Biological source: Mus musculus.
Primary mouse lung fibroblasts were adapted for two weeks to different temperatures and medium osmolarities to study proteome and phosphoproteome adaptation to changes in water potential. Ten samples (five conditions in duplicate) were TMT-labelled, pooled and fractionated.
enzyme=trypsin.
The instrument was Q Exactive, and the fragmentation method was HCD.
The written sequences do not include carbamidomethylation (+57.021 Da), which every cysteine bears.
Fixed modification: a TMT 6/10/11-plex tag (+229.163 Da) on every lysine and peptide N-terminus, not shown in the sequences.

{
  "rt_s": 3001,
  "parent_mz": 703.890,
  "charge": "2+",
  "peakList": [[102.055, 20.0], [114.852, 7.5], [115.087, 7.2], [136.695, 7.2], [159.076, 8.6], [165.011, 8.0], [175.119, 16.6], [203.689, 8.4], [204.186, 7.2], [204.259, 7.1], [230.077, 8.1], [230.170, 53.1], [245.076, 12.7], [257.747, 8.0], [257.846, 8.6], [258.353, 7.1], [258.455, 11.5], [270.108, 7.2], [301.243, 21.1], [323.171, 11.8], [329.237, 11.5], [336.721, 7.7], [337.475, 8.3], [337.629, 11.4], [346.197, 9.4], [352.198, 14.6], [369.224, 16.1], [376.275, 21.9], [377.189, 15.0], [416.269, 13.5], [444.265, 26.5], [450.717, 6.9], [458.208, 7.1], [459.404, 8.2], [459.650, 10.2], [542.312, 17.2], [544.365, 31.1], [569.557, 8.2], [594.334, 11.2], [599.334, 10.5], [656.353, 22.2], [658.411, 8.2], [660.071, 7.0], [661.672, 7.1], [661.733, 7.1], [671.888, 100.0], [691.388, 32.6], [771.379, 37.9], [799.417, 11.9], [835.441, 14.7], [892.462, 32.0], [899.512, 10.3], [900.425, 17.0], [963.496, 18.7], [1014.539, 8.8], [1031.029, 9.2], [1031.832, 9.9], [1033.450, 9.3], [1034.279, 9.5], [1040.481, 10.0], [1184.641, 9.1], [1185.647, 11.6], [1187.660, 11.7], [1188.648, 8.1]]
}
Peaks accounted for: whole tag (230.170); a1 (301.243); b1 (329.237); y1 (376.275); a2 (416.269); b2 (444.265); y3 (544.365); y4 (658.411); parent-CH4SO++ (671.888); b6-CH4SO (799.417); y7-CH4SO (899.512); y8-CH4SO (1014.539)
Top hit: VDM(+15.99)ASNPAK, 0.99
PTMs: oxidation on M3
Theoretical neutral mass: 1405.7641 Da
Explained intensity: 34%
Bonds covered: 5 of 8
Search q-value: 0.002
Protein match: Tenascin (Tnc, Q80YX1)
Protein positions: 878-886
Organism: Mus musculus
Observed mass: 1405.765 Da